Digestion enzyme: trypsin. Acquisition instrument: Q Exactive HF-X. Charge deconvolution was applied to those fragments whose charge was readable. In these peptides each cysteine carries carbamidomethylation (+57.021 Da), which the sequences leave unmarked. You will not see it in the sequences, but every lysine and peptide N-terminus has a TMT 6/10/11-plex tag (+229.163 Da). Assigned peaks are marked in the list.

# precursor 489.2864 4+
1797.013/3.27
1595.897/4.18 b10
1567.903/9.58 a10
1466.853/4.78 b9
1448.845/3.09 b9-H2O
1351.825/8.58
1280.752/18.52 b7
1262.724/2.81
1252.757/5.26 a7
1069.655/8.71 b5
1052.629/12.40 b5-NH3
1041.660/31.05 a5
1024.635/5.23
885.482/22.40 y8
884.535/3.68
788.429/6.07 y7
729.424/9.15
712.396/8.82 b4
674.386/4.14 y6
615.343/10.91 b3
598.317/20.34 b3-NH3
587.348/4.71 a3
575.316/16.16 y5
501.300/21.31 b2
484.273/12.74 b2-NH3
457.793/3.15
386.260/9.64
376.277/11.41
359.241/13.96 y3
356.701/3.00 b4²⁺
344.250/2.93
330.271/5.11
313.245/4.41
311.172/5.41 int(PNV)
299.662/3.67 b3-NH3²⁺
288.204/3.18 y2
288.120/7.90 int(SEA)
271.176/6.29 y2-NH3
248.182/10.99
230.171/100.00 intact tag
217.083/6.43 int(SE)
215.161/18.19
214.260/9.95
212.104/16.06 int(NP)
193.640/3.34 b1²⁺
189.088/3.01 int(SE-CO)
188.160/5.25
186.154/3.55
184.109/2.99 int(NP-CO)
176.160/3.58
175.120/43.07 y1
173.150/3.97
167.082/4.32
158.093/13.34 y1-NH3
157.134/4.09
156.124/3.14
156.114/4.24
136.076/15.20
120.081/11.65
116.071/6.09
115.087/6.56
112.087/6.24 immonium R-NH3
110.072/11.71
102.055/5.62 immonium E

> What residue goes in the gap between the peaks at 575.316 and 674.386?
With a residue mass of 99.068, valine (V) matches the gap of 99.070.

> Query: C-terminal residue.
Arginine (R).

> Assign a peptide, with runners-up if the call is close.
  RDNPKPNVSEALR	confident, 99%

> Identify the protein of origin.
Alpha-ketoglutarate dehydrogenase component 4 (KGD4, P82909), residues 29 to 41.